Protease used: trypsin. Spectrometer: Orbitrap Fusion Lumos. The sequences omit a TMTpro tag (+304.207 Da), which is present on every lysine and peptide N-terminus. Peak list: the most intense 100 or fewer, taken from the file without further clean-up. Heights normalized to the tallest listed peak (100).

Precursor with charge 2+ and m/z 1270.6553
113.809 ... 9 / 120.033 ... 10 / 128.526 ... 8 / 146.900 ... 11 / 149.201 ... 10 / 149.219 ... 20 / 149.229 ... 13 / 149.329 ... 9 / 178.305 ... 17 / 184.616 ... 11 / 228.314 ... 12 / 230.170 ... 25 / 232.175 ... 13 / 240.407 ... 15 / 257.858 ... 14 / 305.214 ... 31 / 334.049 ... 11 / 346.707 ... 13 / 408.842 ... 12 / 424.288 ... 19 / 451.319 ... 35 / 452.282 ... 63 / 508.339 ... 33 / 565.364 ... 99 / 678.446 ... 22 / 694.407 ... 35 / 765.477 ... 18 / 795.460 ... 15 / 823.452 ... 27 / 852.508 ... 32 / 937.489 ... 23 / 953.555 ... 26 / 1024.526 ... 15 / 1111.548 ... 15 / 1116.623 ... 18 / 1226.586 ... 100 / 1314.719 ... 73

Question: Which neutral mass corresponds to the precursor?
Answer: First m/z − 1.00728, then × 2: 2539.296 Da.

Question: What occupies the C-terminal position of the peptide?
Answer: K (lysine).

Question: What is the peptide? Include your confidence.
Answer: FLEENSSDPTYTSSLGGK - 99%

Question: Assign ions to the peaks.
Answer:
| m/z | ion |
|---|---|
| 305.214 | tag ion |
| 424.288 | a1 |
| 451.319 | y1 |
| 452.282 | b1 |
| 508.339 | y2 |
| 565.364 | b2 |
| 678.446 | y4 |
| 694.407 | b3 |
| 765.477 | y5 |
| 795.460 | a4 |
| 823.452 | b4 |
| 852.508 | y6 |
| 937.489 | b5 |
| 953.555 | y7 |
| 1024.526 | b6 |
| 1111.548 | b7 |
| 1116.623 | y8 |
| 1226.586 | b8 |
| 1314.719 | y10 |